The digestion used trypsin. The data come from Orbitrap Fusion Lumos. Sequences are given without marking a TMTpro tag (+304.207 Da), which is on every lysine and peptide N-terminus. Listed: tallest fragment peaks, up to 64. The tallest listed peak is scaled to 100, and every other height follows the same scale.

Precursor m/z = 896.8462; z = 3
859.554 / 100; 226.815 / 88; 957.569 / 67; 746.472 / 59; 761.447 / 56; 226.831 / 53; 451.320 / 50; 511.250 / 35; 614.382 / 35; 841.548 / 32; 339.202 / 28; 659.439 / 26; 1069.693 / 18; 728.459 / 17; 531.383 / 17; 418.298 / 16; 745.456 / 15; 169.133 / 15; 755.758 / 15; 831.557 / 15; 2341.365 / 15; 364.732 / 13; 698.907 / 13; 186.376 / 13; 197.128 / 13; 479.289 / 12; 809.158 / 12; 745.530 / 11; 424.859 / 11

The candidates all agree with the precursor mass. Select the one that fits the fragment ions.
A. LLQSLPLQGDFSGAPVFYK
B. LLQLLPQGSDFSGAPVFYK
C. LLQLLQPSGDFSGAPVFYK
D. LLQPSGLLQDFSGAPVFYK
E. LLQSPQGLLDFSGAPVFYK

A, sequence LLQSLPLQGDFSGAPVFYK. Compare the matched b and y ions: 11 for A, 8 for B, 8 for C, 8 for D and 9 for E.

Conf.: almost certain
Peak assignments: 859.55 = b_5 | 957.57 = y_5 | 746.47 = b_4 | 761.45 = y_3 | 451.32 = y_1 | 511.25 = int(PLQGD) | 614.38 = y_2 | 841.55 = b_5-H2O | 339.20 = int(PLQ) | 659.44 = b_3 | 1069.69 = b_7 | 728.46 = b_4-H2O | 531.38 = b_2 | 418.30 = b_1 | 169.13 = int(PV-CO) | 831.56 = a_5 | 197.13 = int(PV) | 479.29 = y_5 2+